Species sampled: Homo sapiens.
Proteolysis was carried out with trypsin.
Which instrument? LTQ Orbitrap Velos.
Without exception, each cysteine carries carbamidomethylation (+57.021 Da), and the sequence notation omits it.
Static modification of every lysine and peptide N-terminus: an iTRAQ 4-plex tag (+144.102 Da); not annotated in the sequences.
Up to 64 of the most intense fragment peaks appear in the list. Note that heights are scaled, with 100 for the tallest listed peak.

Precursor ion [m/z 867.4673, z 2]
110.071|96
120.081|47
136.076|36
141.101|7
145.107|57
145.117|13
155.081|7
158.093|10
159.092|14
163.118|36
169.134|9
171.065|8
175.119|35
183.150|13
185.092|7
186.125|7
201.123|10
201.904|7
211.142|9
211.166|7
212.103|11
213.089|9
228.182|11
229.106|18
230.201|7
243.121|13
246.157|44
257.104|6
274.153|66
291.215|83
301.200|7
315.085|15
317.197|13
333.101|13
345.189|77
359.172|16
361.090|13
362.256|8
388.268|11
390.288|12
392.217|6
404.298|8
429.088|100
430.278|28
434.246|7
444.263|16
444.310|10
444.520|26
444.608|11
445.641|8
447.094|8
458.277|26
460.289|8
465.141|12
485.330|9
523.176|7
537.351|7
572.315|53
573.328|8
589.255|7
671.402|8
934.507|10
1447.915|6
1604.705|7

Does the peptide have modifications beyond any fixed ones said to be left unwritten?
None to report.

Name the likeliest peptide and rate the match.
EAINVEQAFQTIAR, probability 0.99

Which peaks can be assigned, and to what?
- 175.119: y1
- 246.157: y2
- 460.289: y4
- 934.507: y8
- 274.153: b1
- 345.189: b2
- 458.277: b3
- 572.315: b4
- 158.093: y1-NH3
- 317.197: a2
- 430.278: a3
- 120.081: Imm-F

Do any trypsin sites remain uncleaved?
Zero missed sites.

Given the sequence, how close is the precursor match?
From the calculated m/z, 867.4688, an error of -1.7 ppm follows.

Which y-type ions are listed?
y1, y2, y4 and y8.